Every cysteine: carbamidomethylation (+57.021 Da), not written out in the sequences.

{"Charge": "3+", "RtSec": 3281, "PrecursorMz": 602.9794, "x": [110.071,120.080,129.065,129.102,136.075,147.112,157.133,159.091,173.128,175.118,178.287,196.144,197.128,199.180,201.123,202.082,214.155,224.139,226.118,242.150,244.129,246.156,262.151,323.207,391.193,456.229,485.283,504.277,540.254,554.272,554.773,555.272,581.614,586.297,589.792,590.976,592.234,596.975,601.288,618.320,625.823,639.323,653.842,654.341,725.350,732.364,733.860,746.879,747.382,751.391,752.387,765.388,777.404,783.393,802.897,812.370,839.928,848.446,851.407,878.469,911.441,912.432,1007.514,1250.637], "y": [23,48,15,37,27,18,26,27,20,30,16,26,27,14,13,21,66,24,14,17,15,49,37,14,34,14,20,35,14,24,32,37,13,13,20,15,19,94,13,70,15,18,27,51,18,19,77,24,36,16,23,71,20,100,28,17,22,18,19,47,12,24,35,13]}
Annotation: 783.393 (y13++); 596.975 (parent-H2O+++); 733.860 (y12++); 765.388 (y6); 618.320 (y5); 214.155 (a2); 120.080 (F immonium); 878.469 (y7); 262.151 (y2); 747.382 (y6-H2O); 1007.514 (y8); 504.277 (y4); 391.193 (y3); 175.118 (y1); 912.432 (b8-NH3); 224.139 (b2-H2O); 839.928 (y14++); 725.350 (y12-NH3++); 242.150 (b2); 625.823 (y10++); 244.129 (y4-NH3++); 323.207 (b3-H2O); 456.229 (b8-H2O++); 1250.637 (y10); 601.288 (y5-NH3); 586.297 (b10-H2O++); 911.441 (b8-H2O)
Top candidate: QIVSEDKELFNLESR, probability 99%
PTMs: none
Chemical formula: C78H127N21O28
Error: +0.2 ppm
Matched intensity: 54%
Cleavages seen: 12 of 14
Order not fixed by the main ion series: S4-E5, D6-K7

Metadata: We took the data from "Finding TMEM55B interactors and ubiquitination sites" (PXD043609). The sample comes from Homo sapiens. The study asks how the lysosomal protein TMEM55B coordinates cellular responses to oxidative stress. GFP-tagged TMEM55B (wild type or the PPXY-motif mutant P66A) was immunoprecipitated from U2OS cells treated with or without sodium arsenite, and the interactors and ubiquitination sites of TMEM55B were identified by mass spectrometry. Recorded for this sample: strain: U2OS; material: cells; genotype: overexpression of TMEM55B-GFP; extract: GFP immunoprecipitation, gel bands. Cleaved with trypsin. Mass spectrometer: Orbitrap Fusion Lumos. Fragmentation method: HCD.